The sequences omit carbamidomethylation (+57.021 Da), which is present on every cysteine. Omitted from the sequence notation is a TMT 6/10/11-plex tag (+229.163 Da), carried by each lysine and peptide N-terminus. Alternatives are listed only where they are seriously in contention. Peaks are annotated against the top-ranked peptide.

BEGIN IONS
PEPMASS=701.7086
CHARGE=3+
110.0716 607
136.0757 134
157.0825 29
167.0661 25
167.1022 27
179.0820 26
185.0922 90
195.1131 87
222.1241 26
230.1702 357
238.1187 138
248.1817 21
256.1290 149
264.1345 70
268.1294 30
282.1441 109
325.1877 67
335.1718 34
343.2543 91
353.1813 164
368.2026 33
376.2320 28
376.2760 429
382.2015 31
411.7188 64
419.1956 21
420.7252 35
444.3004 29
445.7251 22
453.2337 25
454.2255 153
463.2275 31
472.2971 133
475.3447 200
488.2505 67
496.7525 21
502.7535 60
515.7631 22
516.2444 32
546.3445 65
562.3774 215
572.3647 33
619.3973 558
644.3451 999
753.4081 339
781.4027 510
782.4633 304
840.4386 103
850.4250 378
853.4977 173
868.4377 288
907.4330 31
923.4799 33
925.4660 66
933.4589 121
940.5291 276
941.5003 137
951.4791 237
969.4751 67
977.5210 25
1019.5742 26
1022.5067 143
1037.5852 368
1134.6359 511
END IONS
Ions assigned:
y1 +K	376.2760
y2 +V	475.3447
y3 +S	562.3774
y4 +G	619.3973
y5 +Y	782.4633
y6 +A	853.4977
y7 +S	940.5291
y8 +P	1037.5852
y9 +P	1134.6359
b1 +L	343.2543
b2 +E	472.2971
b4 +GD	644.3451
b5 +H	781.4027
b6 +S	868.4377
b7 +T	969.4751
y8-H2O	1019.5742
b5-H2O++	382.2015
b6-H2O	850.4250
b7-H2O	951.4791
a2	444.3004
a5	753.4081
a6	840.4386
internal-PS	185.0922
internal-PP	195.1131
internal-PSA-H2O	238.1187
internal-PSA	256.1290
internal-PPS-H2O	264.1345
internal-PPS	282.1441
internal-PPSA	353.1813
internal-PSAY	419.1956
internal-PPSAY	516.2444
imm H	110.0716
imm Y	136.0757
intact tag	230.1702
Proposed sequence: LEGDHSTPPSAYGSVK
Estimated confidence: very high, 99%
Modified residues: only the fixed ones
Molecular formula: C87[13C]8H149N21[15N]2O30
Calculated monoisotopic mass: 2102.1050 Da
Precursor mass error: -0.5 ppm
Intensity explained: 85%
Cleavages seen: 14 of 15
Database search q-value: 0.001
Observed mass: 2102.104 Da
Specificity: one end was not made by the enzyme

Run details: Organism: Homo sapiens. Conditions of this sample: material: secretome (cell culture supernatant). The peptides result from digestion with trypsin. Measured on Q Exactive.